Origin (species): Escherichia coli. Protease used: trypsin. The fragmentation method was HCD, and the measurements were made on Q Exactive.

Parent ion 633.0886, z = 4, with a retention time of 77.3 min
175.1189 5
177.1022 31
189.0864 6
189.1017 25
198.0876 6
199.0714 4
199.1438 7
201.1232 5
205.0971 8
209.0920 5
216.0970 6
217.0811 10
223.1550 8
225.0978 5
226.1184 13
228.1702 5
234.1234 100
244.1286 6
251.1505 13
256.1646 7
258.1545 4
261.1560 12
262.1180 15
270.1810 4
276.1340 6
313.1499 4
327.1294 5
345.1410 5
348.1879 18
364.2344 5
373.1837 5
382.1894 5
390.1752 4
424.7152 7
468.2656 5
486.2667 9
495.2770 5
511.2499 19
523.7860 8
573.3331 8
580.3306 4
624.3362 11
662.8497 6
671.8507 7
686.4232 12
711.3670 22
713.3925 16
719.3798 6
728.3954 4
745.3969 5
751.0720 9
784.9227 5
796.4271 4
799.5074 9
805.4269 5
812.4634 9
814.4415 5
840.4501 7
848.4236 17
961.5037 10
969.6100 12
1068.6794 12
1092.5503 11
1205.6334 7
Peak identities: 261.16 -> y2 +NK, 348.19 -> y3 +S, 511.25 -> y4 +Y, 624.34 -> y5 +L, 711.37 -> y6 +S, 848.42 -> y7 +H, 424.72 -> y7^2+, 961.50 -> y8 +I, 1092.55 -> y9 +M, 1205.63 -> y10 +L, 671.85 -> y11^2+ +H, 728.40 -> y12^2+ +L, 262.12 -> b2 +[+57.0215]-GF, 390.18 -> b3 +Q, 662.85 -> b11^2+, 784.92 -> b13^2+ +LM, 244.13 -> y2-17, 719.38 -> y12-18^2+, 840.45 -> y14-17^2+, 234.12 -> a2, 189.09 -> SE-28 internal, 198.09 -> QS-18 internal, 199.07 -> SE-18 internal, 201.12 -> SL internal, 216.10 -> QS internal, 217.08 -> SE internal, 223.16 -> LH-28 internal, 225.10 -> HS internal, 228.17 -> VK internal, 251.15 -> LH internal, 276.13 -> FQ internal, 327.13 -> QSE-18 internal, 345.14 -> QSE internal, 364.23 -> LLH internal, 382.19 -> HLM internal, 495.28 -> LHLM internal
Proposed sequence: [+57.0215]-GFQSEVKQLLHLMIHSLYSNK (prob. 70%)